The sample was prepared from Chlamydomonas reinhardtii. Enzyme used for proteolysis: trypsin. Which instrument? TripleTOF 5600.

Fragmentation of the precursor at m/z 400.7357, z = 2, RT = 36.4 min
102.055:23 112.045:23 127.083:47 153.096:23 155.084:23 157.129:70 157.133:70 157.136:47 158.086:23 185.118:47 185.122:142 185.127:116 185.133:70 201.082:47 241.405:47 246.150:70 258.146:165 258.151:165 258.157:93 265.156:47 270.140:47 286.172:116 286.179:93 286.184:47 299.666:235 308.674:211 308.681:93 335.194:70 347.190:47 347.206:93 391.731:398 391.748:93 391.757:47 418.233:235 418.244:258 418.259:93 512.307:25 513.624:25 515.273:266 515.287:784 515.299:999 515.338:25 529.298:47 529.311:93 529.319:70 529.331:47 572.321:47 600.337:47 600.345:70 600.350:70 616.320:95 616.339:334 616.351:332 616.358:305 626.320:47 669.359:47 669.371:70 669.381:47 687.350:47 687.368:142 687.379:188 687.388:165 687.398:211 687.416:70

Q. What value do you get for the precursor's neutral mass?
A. (m/z − 1.00728) × 2 = 799.457 Da.

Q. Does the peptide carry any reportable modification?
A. No, none to report.

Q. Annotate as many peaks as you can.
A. 157.133 = a2, 185.127 = b2, 258.151 = y5^2, 286.179 = b3, 299.666 = y6-H2O^2, 308.674 = y6^2, 335.194 = y7-H2O^2, 347.206 = y3, 391.731 = precursor-H2O^2, 418.244 = y4, 515.299 = y5, 616.339 = y6, 669.371 = y7-H2O, 687.379 = y7

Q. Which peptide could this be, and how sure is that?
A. IATPATAR
How sure: highly likely
Other contenders: -

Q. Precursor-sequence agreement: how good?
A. The m/z should be 400.7349 in theory, so the error is +2.1 ppm.

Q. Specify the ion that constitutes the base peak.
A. Ion: y5. m/z: 515.299. Corresponds to the last 5 residues (PATAR), charge 1+.